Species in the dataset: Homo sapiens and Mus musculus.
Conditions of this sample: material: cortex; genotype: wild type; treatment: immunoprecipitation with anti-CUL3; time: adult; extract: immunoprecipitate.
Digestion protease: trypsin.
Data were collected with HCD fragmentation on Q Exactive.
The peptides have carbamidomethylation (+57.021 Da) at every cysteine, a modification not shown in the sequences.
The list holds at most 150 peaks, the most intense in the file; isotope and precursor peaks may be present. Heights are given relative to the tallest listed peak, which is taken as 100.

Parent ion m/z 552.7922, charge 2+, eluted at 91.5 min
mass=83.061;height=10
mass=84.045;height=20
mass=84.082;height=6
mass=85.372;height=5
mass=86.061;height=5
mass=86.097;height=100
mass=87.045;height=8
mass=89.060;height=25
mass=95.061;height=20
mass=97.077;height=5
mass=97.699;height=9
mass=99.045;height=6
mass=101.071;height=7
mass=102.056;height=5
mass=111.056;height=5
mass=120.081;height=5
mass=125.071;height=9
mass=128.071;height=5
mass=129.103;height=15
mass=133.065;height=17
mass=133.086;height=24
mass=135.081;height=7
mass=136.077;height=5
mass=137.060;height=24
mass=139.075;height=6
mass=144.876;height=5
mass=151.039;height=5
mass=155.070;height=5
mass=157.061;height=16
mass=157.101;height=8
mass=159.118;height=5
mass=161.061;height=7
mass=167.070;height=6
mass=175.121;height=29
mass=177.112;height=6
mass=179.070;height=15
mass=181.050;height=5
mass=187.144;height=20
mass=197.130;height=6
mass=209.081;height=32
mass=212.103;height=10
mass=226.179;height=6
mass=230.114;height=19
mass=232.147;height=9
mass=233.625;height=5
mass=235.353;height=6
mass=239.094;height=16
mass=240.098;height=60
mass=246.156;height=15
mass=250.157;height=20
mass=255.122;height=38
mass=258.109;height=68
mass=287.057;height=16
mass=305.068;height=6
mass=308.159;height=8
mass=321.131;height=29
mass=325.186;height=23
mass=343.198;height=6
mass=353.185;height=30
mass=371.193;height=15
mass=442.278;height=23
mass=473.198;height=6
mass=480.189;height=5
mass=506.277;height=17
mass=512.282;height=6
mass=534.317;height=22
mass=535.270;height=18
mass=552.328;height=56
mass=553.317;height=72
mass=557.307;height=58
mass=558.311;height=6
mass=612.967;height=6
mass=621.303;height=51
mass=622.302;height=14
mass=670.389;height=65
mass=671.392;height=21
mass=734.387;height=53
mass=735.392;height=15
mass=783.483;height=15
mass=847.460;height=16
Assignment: [Formyl]-QTLLDM[Oxidation]IAR
Chance of being right: 90%
Mods: formylation on the N-terminus and oxidation on M6 | Chemical formula: C46H81N13O16S | Theoretical neutral mass: 1103.5645 Da | Precursor mass error: +4.8 ppm | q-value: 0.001
Labelled peaks:
| m/z | ion |
|---|---|
| 175.121 | y1 |
| 246.156 | y2 |
| 506.277 | y4 |
| 621.303 | y5 |
| 734.387 | y6 |
| 847.460 | y7 |
| 157.061 | b1 |
| 258.109 | b2 |
| 371.193 | b3 |
| 442.278 | y4-CH4SO |
| 557.307 | y5-CH4SO |
| 670.389 | y6-CH4SO |
| 240.098 | b2-H2O |
| 353.185 | b3-H2O |
| 230.114 | a2 |
| 343.198 | a3 |
| 84.045 | imm. Q-NH3 |
| 86.097 | imm. L/I |
| 101.071 | imm. Q |
| 558.311 | y5-CH4SO M+1 |
| 622.302 | y5 M+1 |
| 671.392 | y6-CH4SO M+1 |
| 735.392 | y6 M+1 |